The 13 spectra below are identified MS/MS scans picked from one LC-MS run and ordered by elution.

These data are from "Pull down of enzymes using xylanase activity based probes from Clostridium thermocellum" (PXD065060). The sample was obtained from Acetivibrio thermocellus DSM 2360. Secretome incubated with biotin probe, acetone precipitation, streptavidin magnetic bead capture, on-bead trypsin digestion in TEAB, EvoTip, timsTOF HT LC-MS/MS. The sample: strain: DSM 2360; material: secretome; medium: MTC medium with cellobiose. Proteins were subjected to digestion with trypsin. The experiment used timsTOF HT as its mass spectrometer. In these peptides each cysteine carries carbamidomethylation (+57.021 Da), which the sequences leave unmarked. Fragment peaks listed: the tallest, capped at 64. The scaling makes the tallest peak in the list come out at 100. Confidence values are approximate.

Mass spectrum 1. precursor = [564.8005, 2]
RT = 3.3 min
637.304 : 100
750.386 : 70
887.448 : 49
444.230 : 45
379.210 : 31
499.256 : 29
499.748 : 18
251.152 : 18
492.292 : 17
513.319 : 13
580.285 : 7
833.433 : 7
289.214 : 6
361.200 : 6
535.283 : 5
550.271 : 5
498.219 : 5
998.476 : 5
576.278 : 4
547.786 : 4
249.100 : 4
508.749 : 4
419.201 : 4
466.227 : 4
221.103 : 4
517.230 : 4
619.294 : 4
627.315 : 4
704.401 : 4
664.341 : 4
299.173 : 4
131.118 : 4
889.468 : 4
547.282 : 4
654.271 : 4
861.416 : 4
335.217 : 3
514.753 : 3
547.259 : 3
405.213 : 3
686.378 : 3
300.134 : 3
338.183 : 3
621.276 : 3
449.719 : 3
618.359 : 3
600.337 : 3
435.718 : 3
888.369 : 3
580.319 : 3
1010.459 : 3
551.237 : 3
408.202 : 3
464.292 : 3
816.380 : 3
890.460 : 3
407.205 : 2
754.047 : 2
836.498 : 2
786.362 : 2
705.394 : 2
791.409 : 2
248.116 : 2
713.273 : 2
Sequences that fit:
- IQHIGGGQYR [0.99]
Matched intensity: 64%
Organism: Acetivibrio thermocellus
Observed mass: 1127.586 Da
Assignments: 338.18: y2, 580.29: y5, 637.30: y6, 750.39: y7, 887.45: y8, 444.23: y8(2+), 379.21: b3, 492.29: b4, 791.41: b8, 435.72: y8-NH3(2+), 998.48: y9-NH3, 499.75: y9-NH3(2+), 361.20: b3-H2O, 251.15: internal-HI

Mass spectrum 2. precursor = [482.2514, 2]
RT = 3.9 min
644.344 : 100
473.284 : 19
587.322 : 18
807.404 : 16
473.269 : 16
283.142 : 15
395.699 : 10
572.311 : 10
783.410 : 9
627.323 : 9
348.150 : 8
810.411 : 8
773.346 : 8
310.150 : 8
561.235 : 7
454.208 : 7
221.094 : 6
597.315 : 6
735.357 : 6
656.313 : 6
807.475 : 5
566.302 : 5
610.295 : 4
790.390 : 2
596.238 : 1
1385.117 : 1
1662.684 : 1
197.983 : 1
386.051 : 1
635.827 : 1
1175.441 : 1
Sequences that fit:
- GVYGNGGLAR [0.90]
Matched intensity: 57%
Organism: Acetivibrio thermocellus
Observed mass: 962.488 Da
Assignments: 473.28: y5, 587.32: y6, 644.34: y7, 807.40: y8, 627.32: y7-NH3, 790.39: y8-NH3, 395.70: y8-NH3(2+), 221.09: internal-YG

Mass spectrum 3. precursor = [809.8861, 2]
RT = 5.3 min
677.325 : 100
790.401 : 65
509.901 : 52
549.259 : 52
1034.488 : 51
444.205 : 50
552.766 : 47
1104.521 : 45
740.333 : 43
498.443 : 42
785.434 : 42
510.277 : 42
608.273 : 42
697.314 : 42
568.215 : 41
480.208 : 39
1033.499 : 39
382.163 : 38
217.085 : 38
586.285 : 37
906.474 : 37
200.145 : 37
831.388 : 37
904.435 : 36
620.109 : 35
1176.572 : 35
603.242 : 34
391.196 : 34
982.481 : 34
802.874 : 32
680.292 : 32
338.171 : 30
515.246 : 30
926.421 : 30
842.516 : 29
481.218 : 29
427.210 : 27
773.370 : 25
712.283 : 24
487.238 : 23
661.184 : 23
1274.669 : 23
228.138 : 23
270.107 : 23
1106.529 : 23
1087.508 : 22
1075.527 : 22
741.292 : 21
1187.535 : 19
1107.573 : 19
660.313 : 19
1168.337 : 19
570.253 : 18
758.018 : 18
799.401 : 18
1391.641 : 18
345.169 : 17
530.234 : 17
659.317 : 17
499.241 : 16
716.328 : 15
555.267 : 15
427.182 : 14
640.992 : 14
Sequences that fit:
- NLDTAAENLQASESR [0.99]
Matched intensity: 34%
Observed mass: 1617.758 Da
Assignments: 391.20: y3, 549.26: y5, 677.33: y6, 790.40: y7, 904.44: y8, 1033.50: y9, 1104.52: y10, 552.77: y10(2+), 1391.64: y13, 228.14: b2, 444.21: b4, 515.25: b5, 586.29: b6, 659.32: y6-H2O, 773.37: y7-NH3, 1087.51: y10-NH3, 427.18: b4-NH3, 697.31: b7-H2O

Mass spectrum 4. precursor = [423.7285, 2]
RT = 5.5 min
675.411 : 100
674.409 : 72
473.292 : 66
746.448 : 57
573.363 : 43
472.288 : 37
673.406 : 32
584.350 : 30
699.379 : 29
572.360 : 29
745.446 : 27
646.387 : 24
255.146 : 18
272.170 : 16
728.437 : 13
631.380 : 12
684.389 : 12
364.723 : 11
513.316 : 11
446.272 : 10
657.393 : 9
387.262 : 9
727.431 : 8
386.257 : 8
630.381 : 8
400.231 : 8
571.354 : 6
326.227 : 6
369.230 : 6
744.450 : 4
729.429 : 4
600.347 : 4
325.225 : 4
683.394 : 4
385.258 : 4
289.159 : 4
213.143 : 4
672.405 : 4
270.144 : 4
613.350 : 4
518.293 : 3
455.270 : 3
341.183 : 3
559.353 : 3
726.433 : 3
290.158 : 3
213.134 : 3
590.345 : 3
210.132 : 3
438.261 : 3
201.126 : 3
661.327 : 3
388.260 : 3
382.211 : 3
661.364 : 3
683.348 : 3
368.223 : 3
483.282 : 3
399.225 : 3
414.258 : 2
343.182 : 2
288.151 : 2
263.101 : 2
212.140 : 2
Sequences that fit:
- FDALQPR [0.90]
Matched intensity: 14%
Organism: Acetivibrio thermocellus
Observed mass: 845.442 Da
Assignments: 272.17: y2, 400.23: y3, 513.32: y4, 584.35: y5, 699.38: y6, 263.10: b2, 255.15: y2-NH3, 341.18: y6-H2O(2+)

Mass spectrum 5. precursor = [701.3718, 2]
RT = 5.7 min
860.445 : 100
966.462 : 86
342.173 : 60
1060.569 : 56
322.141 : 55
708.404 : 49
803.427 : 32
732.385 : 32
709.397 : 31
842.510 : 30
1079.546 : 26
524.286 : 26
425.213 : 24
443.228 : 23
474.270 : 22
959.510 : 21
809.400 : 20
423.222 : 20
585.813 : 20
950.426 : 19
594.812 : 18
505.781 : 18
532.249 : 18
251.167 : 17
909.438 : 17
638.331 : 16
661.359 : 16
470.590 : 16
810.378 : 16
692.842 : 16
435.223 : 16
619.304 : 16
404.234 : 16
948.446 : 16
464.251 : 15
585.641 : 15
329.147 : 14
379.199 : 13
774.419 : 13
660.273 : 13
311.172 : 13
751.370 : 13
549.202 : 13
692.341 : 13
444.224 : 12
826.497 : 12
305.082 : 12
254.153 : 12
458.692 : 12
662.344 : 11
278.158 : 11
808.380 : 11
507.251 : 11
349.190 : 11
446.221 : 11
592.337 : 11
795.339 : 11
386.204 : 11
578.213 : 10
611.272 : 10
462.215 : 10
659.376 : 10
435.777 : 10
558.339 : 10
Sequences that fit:
- NVQTVGAIDVTER [0.99]
Matched intensity: 33%
Organism: Acetivibrio thermocellus
Observed mass: 1400.729 Da
Assignments: 619.30: y5, 732.39: y6, 803.43: y7, 860.45: y8, 959.51: y9, 1060.57: y10, 594.81: y11(2+), 342.17: b3, 443.23: b4, 585.81: y11-H2O(2+), 425.21: b4-H2O, 524.29: b5-H2O, 386.20: internal-QTVG
Further peaks fit a co-eluting peptide: SAYLGTGNYAAGQK [z=2] - 322.14: b3, 435.22: b4, 474.27: y5, 751.37: y7, 909.44: y9, 966.46: y10, 1079.55: y11

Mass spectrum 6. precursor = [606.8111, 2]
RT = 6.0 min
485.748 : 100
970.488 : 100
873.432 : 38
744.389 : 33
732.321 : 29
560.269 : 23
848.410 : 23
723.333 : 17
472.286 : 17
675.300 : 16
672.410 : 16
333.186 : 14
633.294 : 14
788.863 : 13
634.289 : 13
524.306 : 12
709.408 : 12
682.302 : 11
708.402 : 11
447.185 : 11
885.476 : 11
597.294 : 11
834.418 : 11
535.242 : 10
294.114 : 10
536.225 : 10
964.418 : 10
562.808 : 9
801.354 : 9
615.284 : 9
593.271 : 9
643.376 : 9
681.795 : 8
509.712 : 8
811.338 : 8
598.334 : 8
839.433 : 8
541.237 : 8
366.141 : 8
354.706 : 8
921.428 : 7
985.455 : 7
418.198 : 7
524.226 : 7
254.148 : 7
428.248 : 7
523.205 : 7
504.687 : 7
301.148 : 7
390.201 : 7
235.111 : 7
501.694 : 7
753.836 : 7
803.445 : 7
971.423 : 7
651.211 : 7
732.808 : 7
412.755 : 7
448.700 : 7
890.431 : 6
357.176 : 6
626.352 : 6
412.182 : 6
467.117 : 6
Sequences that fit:
- IEPEGYLYTK [0.90]
Matched intensity: 38%
Organism: Acetivibrio thermocellus
Observed mass: 1211.608 Da
Assignments: 524.31: y4, 744.39: y6, 873.43: y7, 970.49: y8, 485.75: y8(2+), 447.19: internal-PEGY, 560.27: internal-PEGYL, 723.33: internal-PEGYLY

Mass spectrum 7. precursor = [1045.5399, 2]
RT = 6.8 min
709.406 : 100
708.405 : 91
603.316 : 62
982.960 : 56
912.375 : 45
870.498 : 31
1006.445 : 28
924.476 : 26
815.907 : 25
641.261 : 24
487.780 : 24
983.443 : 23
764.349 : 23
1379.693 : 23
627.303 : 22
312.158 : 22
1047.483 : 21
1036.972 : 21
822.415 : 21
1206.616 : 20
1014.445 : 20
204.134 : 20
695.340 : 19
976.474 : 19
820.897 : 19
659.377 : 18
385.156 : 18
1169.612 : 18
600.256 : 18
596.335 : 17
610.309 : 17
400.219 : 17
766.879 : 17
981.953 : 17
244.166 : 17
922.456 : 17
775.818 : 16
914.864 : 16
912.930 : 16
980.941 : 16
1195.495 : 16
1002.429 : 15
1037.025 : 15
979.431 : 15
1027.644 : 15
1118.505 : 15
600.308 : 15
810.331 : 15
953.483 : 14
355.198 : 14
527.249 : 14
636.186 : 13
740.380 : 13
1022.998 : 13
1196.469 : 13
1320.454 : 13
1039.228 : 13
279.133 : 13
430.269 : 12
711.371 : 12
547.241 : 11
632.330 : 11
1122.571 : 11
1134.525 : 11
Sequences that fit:
- IANTPVDPNPSNPTELSVPK [0.90]
Matched intensity: 13%
Organism: Acetivibrio thermocellus
Observed mass: 2089.065 Da
Assignments: 244.17: y2, 430.27: y4, 870.50: y8, 1379.69: y13, 953.48: y18(2+), 400.22: b4, 596.34: b6, 711.37: b7, 922.46: b9, 1037.03: precursor-NH3(2+)

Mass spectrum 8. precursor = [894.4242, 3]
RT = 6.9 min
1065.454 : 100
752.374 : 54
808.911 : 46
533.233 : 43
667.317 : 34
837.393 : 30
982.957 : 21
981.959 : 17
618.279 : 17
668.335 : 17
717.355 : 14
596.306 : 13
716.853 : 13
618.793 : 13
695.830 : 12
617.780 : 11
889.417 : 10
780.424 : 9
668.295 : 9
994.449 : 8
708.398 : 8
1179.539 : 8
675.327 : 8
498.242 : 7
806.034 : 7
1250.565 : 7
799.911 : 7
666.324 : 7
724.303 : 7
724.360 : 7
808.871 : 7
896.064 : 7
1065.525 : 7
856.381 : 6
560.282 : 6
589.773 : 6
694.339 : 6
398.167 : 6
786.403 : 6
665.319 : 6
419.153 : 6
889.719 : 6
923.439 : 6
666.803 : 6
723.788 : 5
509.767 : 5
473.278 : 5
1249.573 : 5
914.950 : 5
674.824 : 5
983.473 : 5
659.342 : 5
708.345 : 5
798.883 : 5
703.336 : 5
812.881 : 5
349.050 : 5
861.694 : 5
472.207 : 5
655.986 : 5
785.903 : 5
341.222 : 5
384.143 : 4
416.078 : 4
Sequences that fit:
- YSSKEEIPDNAVVAIPNDGTNEYR [0.90]
Matched intensity: 57%
Organism: Acetivibrio thermocellus
Observed mass: 2680.251 Da
Assignments: 1065.45: y9, 533.23: y9(2+), 589.77: y10(2+), 1249.57: y11, 674.82: y12(2+), 724.36: y13(2+), 724.30: b6, 837.39: b7, 617.78: b11(2+), 667.32: b12(2+), 716.85: b13(2+), 752.37: b14(2+), 808.91: b15(2+), 666.32: y12-NH3(2+), 708.35: b13-NH3(2+), 799.91: b15-H2O(2+), 398.17: internal-PDNA, 618.28: b11(2+) M+1, 675.33: y12(2+) M+1, 717.36: b13(2+) M+1

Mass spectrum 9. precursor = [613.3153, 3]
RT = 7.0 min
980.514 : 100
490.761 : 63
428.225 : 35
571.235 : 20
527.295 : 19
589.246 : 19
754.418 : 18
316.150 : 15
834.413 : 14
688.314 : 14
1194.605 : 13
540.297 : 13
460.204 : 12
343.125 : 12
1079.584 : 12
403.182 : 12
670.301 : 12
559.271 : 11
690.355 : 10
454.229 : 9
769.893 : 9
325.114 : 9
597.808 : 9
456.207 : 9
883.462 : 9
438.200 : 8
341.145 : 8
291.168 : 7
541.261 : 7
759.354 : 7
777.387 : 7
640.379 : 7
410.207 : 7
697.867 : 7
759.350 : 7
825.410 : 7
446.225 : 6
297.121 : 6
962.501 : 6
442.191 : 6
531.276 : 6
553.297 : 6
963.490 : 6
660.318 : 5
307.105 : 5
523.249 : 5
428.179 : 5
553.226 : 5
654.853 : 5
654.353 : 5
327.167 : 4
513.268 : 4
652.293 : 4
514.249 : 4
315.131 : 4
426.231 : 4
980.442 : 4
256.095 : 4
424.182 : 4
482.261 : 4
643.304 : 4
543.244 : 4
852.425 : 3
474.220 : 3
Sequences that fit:
- IDASSGIISEYIPDTTR [0.90]
Matched intensity: 10%
Organism: Acetivibrio thermocellus
Observed mass: 1836.924 Da
Assignments: 541.26: y9(2+), 1194.61: y10, 597.81: y10(2+), 654.35: y11(2+), 769.89: y14(2+), 474.22: b5, 456.21: b5-H2O, 446.23: a5, 654.85: y11(2+) M+1

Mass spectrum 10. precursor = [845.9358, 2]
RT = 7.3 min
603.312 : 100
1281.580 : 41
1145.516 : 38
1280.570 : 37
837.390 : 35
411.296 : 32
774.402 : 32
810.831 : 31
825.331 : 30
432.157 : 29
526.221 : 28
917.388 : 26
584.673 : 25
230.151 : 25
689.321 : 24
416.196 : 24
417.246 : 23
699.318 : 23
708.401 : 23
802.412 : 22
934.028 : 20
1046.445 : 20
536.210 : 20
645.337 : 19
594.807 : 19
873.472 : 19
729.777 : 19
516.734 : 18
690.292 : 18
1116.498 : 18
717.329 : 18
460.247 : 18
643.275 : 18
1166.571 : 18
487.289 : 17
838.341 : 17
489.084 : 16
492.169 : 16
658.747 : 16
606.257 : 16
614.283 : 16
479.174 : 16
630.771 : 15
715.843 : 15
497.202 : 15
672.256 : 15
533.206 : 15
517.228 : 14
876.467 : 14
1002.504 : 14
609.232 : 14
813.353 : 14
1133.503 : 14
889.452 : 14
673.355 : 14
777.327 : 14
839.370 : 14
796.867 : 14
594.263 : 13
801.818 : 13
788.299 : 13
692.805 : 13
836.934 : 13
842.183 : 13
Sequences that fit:
- IVVVFSEDVNENQAK [0.90]
Matched intensity: 16%
Organism: Acetivibrio thermocellus
Observed mass: 1689.857 Da
Assignments: 460.25: y4, 802.41: y7, 1133.50: y10, 1280.57: y11, 411.30: b4, 889.45: b8, 1116.50: y10-NH3, 836.93: precursor-H2O(2+), 1281.58: y11 M+1

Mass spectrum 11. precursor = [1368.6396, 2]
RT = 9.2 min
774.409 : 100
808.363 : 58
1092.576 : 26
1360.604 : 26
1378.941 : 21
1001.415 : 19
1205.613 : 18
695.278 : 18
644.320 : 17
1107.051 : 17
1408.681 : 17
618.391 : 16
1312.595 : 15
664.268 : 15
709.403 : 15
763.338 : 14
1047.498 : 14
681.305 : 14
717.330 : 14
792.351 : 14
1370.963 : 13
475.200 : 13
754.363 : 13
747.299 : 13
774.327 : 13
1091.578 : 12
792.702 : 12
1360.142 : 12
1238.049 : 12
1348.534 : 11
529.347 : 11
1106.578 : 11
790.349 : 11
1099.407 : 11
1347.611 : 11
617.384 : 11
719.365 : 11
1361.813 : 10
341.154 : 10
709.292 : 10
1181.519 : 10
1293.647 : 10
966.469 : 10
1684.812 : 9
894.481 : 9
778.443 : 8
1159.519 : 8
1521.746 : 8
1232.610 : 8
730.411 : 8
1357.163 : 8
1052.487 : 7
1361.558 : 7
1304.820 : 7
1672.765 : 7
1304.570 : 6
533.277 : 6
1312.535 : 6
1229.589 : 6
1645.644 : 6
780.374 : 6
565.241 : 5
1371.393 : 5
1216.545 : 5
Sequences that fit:
- IGTCVNYPFYNNSDPTYNSILQR [0.90]
Matched intensity: 17%
Organism: Acetivibrio thermocellus
Observed mass: 2735.265 Da
Assignments: 529.35: y4, 730.41: y6, 1091.58: y9, 1293.65: y11, 1521.75: y13, 1684.81: y14, 808.36: b7, 1052.49: b9, 790.35: b7-H2O, 780.37: a7, 1360.14: precursor-NH3(2+)

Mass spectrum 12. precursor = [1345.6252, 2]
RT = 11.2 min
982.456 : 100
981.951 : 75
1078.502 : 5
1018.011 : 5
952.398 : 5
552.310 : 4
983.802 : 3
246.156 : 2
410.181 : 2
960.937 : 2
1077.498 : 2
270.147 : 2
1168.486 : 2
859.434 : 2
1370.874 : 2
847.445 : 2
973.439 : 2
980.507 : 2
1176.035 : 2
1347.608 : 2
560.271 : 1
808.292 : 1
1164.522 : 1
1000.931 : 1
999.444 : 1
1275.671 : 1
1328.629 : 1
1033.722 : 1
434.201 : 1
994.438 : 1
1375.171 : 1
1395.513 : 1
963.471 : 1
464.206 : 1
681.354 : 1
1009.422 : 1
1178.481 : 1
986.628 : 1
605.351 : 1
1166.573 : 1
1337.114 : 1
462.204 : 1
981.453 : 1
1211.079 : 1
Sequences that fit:
- TSDTGGGYNVGWISEGEWLEYTIR [0.90]
Matched intensity: 8%
Organism: Acetivibrio thermocellus
Observed mass: 2689.236 Da
Assignments: 552.31: y4, 681.35: y5, 980.51: y7, 1166.57: y9, 952.40: b10, 1009.42: b11, 963.47: y7-NH3, 1077.50: y18-H2O(2+), 1178.48: b12-NH3, 1337.11: precursor-NH3(2+)

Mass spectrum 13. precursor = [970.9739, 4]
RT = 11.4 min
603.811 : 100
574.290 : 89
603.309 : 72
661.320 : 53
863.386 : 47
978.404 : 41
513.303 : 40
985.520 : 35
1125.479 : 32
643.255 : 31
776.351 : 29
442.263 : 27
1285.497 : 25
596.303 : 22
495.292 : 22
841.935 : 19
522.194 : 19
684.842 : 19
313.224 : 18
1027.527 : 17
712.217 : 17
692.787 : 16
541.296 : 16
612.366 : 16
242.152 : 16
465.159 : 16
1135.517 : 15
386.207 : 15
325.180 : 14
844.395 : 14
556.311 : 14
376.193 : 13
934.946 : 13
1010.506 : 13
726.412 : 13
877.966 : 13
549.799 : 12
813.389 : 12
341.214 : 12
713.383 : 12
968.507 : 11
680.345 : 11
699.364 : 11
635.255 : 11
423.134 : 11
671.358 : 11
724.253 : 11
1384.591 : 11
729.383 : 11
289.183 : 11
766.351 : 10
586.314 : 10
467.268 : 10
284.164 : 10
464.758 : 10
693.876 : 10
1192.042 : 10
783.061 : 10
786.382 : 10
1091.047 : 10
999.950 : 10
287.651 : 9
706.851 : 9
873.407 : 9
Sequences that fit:
- GIAVTAVNSTALADTINSAIEQGISVVCFDSDSPTSNR [0.90]
Matched intensity: 50%
Organism: Acetivibrio thermocellus
Observed mass: 3879.866 Da
Assignments: 376.19: y3, 574.29: y5, 287.65: y5(2+), 661.32: y6, 776.35: y7, 863.39: y8, 978.40: y9, 1125.48: y10, 1285.50: y11, 643.26: y11(2+), 1384.59: y12, 692.79: y12(2+), 1192.04: y22(2+), 242.15: b3, 341.21: b4, 442.26: b5, 513.30: b6, 612.37: b7, 726.41: b8, 985.52: b11, 495.29: b6-H2O, 968.51: b11-NH3, 313.22: a4, 423.13: internal-CFD, 465.16: internal-FDSD